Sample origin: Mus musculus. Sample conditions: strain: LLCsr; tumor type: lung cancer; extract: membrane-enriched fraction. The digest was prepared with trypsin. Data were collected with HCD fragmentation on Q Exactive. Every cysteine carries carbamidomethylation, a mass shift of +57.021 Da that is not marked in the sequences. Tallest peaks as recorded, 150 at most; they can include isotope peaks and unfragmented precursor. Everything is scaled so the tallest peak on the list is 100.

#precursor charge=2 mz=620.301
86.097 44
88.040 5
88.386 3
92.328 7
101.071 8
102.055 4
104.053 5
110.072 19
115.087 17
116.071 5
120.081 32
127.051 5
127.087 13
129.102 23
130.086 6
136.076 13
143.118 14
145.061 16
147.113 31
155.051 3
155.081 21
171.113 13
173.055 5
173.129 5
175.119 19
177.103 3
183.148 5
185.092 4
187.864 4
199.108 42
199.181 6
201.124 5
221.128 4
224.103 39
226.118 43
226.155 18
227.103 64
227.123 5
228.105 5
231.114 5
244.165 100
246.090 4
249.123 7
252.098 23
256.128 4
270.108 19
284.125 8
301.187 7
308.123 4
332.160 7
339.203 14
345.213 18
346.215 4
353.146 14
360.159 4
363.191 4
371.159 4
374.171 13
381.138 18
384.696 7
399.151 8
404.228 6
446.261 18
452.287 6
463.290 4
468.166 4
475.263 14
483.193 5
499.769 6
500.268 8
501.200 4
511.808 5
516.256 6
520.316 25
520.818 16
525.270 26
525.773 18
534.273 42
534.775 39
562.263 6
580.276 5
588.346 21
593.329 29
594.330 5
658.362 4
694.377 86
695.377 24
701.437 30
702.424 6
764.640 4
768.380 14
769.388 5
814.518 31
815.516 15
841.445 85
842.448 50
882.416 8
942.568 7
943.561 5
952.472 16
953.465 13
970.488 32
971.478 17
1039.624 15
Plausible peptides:
1) DGPEFTFTTPK 99%
Molecular formula: C57H82N12O19
Calculated monoisotopic mass: 1238.5819 Da
Share of listed intensity explained: 60%
Bonds covered: 9 of 10
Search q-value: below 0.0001
Organism: Mus musculus
Precursor neutral mass: 1238.587 Da
Order not fixed by the main ion series: D1-G2
Fragment annotation: y2+ = 244.17 | y6+ = 694.38 | y7+ = 841.45 | PE internal = 227.10 | y7+ 13C = 842.45 | y9++ = 534.27 | TP internal = 199.11 | y9++ 13C = 534.78 | immonium F = 120.08 | y8+ = 970.49 | y1+ = 147.11 | y5+ = 593.33 | y9-H2O++ = 525.27 | y6+ 13C = 695.38 | b3-H2O+ = 252.10 | y1-H2O+ = 129.10 | GP internal = 155.08 | b3+ = 270.11 | y2-H2O+ = 226.16 | b4-H2O+ = 381.14 | y4+ = 446.26 | y3+ = 345.21 | y9-H2O++ 13C = 525.77 | a2+ = 145.06 | y8-H2O+ = 952.47 | GP-CO internal = 127.09 | PEF internal = 374.17 | TP-CO internal = 171.11 | GPE internal = 284.13 | b4+ = 399.15 | FT internal = 249.12 | y1-NH3+ = 130.09 | a1+ = 88.04 | b2+ = 173.06 | y5+ 13C = 594.33 | FT-H2O internal = 231.11 | PE internal 13C = 228.11 | immonium E = 102.06 | a4+ = 371.16 | FT-CO internal = 221.13 | y3+ 13C = 346.22